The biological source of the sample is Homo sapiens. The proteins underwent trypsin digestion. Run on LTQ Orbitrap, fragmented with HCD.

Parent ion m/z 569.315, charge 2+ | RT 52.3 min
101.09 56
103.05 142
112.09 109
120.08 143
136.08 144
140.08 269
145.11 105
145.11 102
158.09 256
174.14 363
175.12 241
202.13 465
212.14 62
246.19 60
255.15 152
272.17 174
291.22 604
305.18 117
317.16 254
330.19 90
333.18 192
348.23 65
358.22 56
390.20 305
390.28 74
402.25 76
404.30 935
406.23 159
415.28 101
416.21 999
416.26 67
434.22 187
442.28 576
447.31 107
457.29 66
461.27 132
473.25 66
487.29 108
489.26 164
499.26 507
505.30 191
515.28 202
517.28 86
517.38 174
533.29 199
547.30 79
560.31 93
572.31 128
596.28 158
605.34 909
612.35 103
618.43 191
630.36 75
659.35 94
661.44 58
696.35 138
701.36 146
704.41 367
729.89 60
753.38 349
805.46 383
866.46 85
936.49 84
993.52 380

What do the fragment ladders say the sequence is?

Precursor neutral mass is 1136.615 Da (m/z 569.315, charge state 2+).

y ions, from the C-terminus, starting at water plus a proton (19.018):
y1 175.12: +156.10 = R
y2 272.17: +97.05 = P
y4 442.28: +170.11 = perhaps A + V, or G + L/I (order unknown)
y5 605.34: +163.06 = Y
y6 704.41: +99.07 = V
y7 805.46: +101.05 = T
y8 936.49: +131.03 = M
Delta (MH+ - last y): 201.13 = G with the terminal +144.10

b series, read from the N-terminus, starting from a proton (1.007):
b1 202.13: +201.12 = G with the terminal +144.10
b2 333.18: +131.05 = M
b3 434.22: +101.04 = T
b4 533.29: +99.07 = V
b5 696.35: +163.06 = Y
b6 753.38: +57.03 = G
b7 866.46: +113.08 = L/I
Gap from the last b ion to MH+ - H2O: 253.15 = perhaps P + R (order unknown)

Peptide match [+144.1021]-GMTVYGLPR; calc. mass 1136.613 Da. The ladders do not distinguish L from I.

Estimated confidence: very high, 99%
Interpreted peaks:
ion	m/z
y1 +R	175.12
y2 +P	272.17
y4 +GL	442.28
y5 +Y	605.34
y6 +V	704.41
y7 +T	805.46
y8 +M	936.49
b1 +[+144.1021]-G	202.13
b2 +M	333.18
b3 +T	434.22
b4 +V	533.29
b5 +Y	696.35
b6 +G	753.38
b7 +L	866.46
y1-NH3	158.09
y2-NH3	255.15
b3-H2O	416.21
b4-H2O	515.28
a2	305.18
a3	406.23
a4	505.30
prec-H2O^2	560.31
Imm-R-NH3	112.09
Imm-Y	136.08